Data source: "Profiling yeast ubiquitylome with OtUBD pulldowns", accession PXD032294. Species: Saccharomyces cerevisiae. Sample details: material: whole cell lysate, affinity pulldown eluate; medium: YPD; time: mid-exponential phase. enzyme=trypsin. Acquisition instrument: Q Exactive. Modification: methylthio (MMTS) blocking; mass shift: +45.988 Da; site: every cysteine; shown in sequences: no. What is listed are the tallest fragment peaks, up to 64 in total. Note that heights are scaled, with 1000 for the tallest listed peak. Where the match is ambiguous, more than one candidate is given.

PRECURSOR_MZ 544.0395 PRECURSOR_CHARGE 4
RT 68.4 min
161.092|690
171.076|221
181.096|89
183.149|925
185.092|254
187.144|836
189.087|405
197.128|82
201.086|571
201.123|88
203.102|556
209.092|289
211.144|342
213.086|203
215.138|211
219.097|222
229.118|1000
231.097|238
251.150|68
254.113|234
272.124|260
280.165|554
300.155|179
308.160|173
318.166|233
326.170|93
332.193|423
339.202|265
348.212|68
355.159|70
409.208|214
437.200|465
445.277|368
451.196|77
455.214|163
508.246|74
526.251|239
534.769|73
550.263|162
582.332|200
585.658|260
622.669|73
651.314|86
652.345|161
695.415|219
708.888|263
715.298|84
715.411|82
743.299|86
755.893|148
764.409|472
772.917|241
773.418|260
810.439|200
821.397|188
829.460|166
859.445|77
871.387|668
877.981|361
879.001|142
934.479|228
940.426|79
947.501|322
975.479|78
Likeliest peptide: STTEPIQLNNKHDLHLGQK, probability 99%
Mods: none; Elemental formula: C93H153N29O31; Monoisotopic mass: 2172.1287 Da; Error: +0.1 ppm; Explained intensity: 35%; Backbone bonds with an ion: 12 of 18
Assigned peaks: {"161.092": "a2", "171.076": "b2-H2O", "189.087": "b2", "272.124": "b3-H2O", "332.193": "y3", "339.202": "internal-PIQ", "348.212": "y6(2+)", "445.277": "y4", "582.332": "y5", "585.658": "y15(3+)", "652.345": "y11(2+)", "695.415": "y6", "708.888": "y12(2+)", "764.409": "y13-NH3(2+)", "772.917": "y13(2+)", "773.418": "y13(2+)+i", "810.439": "y7", "829.460": "y14(2+)", "877.981": "y15(2+)", "947.501": "y8"}